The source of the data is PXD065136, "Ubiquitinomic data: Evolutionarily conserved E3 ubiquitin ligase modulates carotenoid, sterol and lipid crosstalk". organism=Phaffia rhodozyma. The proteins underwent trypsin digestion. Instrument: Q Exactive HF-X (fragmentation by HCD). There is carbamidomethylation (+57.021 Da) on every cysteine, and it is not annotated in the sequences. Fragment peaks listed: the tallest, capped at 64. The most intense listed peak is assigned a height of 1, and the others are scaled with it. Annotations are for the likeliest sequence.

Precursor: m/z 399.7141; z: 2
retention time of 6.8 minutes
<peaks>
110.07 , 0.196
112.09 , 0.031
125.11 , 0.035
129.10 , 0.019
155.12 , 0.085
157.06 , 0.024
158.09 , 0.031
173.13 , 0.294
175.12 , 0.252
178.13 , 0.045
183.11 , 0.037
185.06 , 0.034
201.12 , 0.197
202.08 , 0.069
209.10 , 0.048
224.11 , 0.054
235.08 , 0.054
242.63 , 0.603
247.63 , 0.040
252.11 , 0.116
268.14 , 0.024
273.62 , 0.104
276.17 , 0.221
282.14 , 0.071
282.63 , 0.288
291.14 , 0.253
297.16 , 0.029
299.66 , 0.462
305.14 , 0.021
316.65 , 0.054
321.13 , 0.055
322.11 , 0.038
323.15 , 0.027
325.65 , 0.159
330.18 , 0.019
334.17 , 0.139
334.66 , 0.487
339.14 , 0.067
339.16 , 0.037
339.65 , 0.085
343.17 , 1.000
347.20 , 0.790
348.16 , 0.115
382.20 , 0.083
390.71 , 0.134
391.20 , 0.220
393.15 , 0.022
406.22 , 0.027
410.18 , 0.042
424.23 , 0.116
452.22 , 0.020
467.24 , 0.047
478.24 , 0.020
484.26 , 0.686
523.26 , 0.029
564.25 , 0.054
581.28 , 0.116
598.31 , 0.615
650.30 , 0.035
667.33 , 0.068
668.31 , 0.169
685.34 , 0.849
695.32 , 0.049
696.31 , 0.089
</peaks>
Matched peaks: 343.17: y6^2+, 685.34: y6, 347.20: y3, 484.26: y4, 598.31: y5, 242.63: y4^2+, 334.66: y6-NH3^2+, 299.66: y5^2+, 173.13: a2, 291.14: y5-NH3^2+, 175.12: y1, 276.17: y2, 391.20: prec-NH3^2+, 201.12: b2, 110.07: imm H, 668.31: y6-NH3, 334.17: y6-H2O^2+, 390.71: prec-H2O^2+, 252.11: int NH, 424.23: a4, 581.28: y5-NH3, 202.08: int SN, 667.33: y6-H2O, 339.14: int SNH, 321.13: int SNH-H2O, 224.11: int NH-CO, 209.10: int HA, 467.24: y4-NH3, 410.18: int SNHA, 183.11: b2-H2O, 158.09: y1-NH3, 112.09: imm R-NH3, 297.16: b3-H2O, 523.26: b5, 323.15: int NHA, 452.22: b4, 330.18: y3-NH3
Hits:
1. LSNHATR (very high)
Modifications: none | Calculated monoisotopic mass: 797.4144 Da | Mass error: -0.9 ppm | Intensity explained: 83% | Protein's organism: Phaffia rhodozyma | Stretches of unproven order: none